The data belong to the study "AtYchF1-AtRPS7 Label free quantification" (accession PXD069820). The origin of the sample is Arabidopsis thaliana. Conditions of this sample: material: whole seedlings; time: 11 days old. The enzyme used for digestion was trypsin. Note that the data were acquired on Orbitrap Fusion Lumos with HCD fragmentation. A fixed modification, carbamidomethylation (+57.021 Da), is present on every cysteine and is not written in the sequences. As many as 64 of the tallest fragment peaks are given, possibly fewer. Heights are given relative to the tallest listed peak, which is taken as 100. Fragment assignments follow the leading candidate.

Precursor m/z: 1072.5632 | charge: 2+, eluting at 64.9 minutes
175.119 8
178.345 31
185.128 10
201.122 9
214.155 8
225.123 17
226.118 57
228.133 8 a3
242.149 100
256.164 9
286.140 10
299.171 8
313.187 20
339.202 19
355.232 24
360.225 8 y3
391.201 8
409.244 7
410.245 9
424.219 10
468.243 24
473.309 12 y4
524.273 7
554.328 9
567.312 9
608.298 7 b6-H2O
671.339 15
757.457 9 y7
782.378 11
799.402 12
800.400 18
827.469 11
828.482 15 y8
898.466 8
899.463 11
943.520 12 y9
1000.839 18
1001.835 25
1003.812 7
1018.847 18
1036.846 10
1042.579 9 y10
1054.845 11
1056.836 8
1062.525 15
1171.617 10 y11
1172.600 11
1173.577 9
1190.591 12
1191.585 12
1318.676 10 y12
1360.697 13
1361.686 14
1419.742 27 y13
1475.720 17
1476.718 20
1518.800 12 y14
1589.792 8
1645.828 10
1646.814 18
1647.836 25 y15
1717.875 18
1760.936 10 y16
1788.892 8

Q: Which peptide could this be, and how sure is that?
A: GTPQIEVTFEVDANGILNVK - firm
Likely co-fragmented peptide: IQLAAGIDGIQYVQFDYVK [z=2] - 242.149 b2; 355.232 b3; 409.244 y3; 554.328 b6; 671.339 y5; 898.466 y7